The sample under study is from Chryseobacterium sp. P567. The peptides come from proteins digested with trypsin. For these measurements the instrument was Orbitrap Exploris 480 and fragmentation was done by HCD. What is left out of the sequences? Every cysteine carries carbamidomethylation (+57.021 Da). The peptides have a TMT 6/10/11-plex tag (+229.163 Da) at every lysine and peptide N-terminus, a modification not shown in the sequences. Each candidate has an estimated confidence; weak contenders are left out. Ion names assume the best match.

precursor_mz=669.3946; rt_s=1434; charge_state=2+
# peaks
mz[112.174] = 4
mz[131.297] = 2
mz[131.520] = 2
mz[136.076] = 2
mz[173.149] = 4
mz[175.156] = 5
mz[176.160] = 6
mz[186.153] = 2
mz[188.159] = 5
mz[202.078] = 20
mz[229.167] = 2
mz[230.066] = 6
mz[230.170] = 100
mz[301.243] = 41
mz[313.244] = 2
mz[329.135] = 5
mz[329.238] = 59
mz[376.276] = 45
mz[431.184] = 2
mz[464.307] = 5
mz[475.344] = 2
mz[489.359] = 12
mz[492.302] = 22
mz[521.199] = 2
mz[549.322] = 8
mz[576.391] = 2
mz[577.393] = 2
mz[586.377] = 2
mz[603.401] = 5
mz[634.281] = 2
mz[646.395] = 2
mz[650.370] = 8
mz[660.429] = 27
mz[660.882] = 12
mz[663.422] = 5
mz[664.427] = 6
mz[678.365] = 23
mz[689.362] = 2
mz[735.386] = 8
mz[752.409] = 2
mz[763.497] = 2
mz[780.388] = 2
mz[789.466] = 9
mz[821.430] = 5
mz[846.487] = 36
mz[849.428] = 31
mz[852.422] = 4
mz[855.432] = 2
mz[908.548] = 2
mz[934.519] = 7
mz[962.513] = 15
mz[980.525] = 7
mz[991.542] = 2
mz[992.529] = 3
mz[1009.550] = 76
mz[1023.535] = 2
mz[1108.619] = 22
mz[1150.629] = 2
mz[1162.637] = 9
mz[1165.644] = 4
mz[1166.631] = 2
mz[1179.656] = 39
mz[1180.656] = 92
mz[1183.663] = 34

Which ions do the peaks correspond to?
376.276 = y(1); 489.359 = y(2); 603.401 = y(3); 660.429 = y(4); 789.466 = y(5); 846.487 = y(6); 1009.550 = y(7); 329.238 = b(1); 492.302 = b(2); 549.322 = b(3); 678.365 = b(4); 735.386 = b(5); 849.428 = b(6); 962.513 = b(7); 586.377 = y(3)-NH3; 991.542 = y(7)-H2O; 992.529 = y(7)-NH3; 301.243 = a(1); 464.307 = a(2); 650.370 = a(4); 821.430 = a(6); 934.519 = a(7); 660.882 = precursor-NH3++; 136.076 = imm(Y); 230.170 = tag ion

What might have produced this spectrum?
1. VYGEGNIK (99%)